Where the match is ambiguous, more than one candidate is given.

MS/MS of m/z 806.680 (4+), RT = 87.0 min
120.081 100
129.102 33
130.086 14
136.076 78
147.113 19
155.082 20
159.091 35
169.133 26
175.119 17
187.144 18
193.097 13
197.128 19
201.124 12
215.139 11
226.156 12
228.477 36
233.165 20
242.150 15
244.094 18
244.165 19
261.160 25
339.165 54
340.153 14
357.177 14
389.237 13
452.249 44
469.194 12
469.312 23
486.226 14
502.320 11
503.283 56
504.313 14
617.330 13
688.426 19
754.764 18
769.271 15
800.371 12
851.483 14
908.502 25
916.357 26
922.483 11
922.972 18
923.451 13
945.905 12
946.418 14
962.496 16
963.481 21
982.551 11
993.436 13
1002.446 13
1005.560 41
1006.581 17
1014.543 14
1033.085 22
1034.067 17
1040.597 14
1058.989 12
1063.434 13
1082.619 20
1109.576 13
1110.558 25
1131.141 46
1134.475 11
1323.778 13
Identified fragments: 147.11: y(1) +K | 244.17: y(2) +P | 469.31: y(4) +PK | 1040.60: y(9) | 1323.78: y(12) +GLL | 982.55: y(17) 2+ | 1033.09: y(18) 2+ +T | 1082.62: y(19) 2+ +V | 1131.14: y(20) 2+ +P | 244.09: b(2) +QD | 357.18: b(3) +L | 486.23: b(4) +E | 800.37: b(7) +AWG | 129.10: y(1)-H2O | 130.09: y(1)-NH3 | 226.16: y(2)-H2O | 688.43: y(6)-NH3 | 339.17: b(3)-H2O | 340.15: b(3)-NH3 | 469.19: b(4)-NH3 | 169.13: internal PV-CO | 187.14: internal TL-CO | 197.13: internal PV | 201.12: internal VT | 215.14: internal TL | 242.15: internal LQ | 120.08: immonium F | 136.08: immonium Y | 159.09: immonium W
ID: QDLEAWGYPVTLQVYHGLLSFTVHPKPK
Match probability: 90%
Not ruled out: nothing close
Chemical formula: C153H227N37O40 | Bonds covered: 13 of 27 | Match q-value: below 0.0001 | Protein: RRP12-like protein (RRP12, Q5JTH9) | Location: 224-251 | Measured neutral mass: 3222.691 Da
Probably co-isolated: SWDHNEFFAQFAGDHTLLTPGYSVIIEK, charge 4, m/z 806.39; its peaks: 389.24: y(3) | 502.32: y(4) | 851.48: y(7) | 916.36: b(7) | 1005.56: y(9) | 1063.43: b(8)

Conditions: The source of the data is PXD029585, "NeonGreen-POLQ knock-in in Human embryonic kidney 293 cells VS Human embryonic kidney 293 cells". The biological material was derived from Homo sapiens. Sample conditions: strain: HEK-293T; material: nuclear extract; extract: mNeonGreen-Trap immunoprecipitation. Enzymatic digestion was performed using trypsin. Fragmentation by HCD; spectra measured on Orbitrap Exploris 480.